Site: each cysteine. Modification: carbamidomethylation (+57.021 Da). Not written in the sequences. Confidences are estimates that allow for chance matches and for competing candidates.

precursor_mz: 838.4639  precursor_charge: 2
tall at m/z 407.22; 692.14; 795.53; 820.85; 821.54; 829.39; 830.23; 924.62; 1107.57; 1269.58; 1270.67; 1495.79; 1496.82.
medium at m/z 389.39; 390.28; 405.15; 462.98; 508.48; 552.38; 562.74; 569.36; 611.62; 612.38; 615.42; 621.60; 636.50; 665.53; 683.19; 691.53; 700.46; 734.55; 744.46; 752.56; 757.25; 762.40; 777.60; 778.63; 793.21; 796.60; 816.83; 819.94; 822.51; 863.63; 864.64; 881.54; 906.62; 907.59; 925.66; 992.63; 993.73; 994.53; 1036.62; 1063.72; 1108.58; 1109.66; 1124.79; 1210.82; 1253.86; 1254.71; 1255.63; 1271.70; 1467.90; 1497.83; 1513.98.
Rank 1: YLQFAEELIR[Label:13C(6)]PER[Label:13C(6)] (confidence 0.99)
Molecular formula: C64[13C]12H118N20O22
Matched intensity: 56%
Taxon: Mus musculus
Measured neutral mass: 1674.913 Da
Order not fixed by the main ion series: Y1-L2, A5-E6, P11-E12
Fragment matches:
407.22 y3
569.36 y4
795.53 y6
924.62 y7
462.98 y7(2+)
1124.79 y9
562.74 y9(2+)
1271.70 y10
636.50 y10(2+)
700.46 y11(2+)
405.15 b3
552.38 b4
881.54 b7
1107.57 b9
1269.58 b10
1495.79 b12
907.59 y7-17
1036.62 y8-17
1253.86 y10-18
1254.71 y10-17
829.39 p-18(2+)
796.60 y6 iso1
925.66 y7 iso1
1108.58 b9 iso1
1255.63 y10-17 iso1
1270.67 b10 iso1
1496.82 b12 iso1

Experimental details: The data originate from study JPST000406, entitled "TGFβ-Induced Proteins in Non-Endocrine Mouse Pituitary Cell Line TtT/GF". Sampled organism(s): Mus musculus. Recorded for this sample: strain: TtT/GF; material: cultured cells; silac mix: vehicle (light) and SB431542 TGFβ receptor I inhibitor (heavy); fraction: fraction 5. Enzymatic digestion was performed using trypsin. The data come from LTQ Orbitrap. The fragment scans are low resolution (about ±0.5 m/z).